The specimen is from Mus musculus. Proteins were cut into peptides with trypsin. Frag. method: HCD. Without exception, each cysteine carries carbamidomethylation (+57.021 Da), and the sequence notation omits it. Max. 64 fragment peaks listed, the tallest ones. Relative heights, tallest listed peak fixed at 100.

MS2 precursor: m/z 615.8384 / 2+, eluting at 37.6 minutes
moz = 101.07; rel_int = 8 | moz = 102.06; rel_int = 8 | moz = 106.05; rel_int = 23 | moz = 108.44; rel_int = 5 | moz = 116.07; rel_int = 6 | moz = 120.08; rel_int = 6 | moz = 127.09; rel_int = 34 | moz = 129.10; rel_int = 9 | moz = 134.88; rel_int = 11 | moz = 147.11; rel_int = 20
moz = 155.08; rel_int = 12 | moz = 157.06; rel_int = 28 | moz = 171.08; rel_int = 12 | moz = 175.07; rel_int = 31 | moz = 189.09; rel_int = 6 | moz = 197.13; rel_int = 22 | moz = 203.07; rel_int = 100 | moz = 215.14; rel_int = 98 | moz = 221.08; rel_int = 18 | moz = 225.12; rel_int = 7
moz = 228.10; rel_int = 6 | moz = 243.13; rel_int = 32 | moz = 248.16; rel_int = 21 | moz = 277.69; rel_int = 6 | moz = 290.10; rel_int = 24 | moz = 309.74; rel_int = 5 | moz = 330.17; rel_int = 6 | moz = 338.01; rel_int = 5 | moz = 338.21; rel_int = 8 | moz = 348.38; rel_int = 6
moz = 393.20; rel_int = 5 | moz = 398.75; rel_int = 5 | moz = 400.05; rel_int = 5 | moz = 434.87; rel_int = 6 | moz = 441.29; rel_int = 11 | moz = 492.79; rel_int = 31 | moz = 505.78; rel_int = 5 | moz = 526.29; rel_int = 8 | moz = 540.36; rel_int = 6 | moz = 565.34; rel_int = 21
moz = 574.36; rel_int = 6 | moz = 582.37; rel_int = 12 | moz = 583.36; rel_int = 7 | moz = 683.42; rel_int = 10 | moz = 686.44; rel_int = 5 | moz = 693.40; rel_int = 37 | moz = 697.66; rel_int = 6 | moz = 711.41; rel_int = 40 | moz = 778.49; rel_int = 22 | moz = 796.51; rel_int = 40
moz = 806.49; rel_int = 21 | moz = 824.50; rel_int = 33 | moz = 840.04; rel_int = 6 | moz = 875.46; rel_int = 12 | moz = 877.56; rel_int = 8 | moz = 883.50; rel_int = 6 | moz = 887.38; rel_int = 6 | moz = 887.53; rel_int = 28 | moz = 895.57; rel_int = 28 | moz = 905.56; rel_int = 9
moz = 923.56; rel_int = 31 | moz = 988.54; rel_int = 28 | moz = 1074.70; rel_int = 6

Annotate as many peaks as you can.
203.07 is y2-H2O, 215.14 is a2, 711.41 is b6, 796.51 is a7, 693.40 is b6-H2O, 824.50 is b7, 243.13 is b2, 923.56 is b8, 895.57 is a8, 988.54 is y9, 290.10 is y3-H2O, 106.05 is y1, 806.49 is b7-H2O, 565.34 is b5-H2O, 221.08 is y2, 875.46 is y8, 683.42 is a6, 905.56 is b8-H2O, 338.21 is b3-H2O, 101.07 is imm(Q), 102.06 is a1, 583.36 is b5, 225.12 is b2-H2O

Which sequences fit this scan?
ELIARQIVSDS (high, 99%)

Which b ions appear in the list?
b2, b5, b6, b7 and b8.

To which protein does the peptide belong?
Long-chain specific acyl-CoA dehydrogenase, mitochondrial (Acadl, P51174), residues 420 to 430.

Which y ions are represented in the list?
y1, y2, y8 and y9.

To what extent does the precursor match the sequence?
The theoretical value, m/z 615.8381, yields a relative error of +0.6 ppm.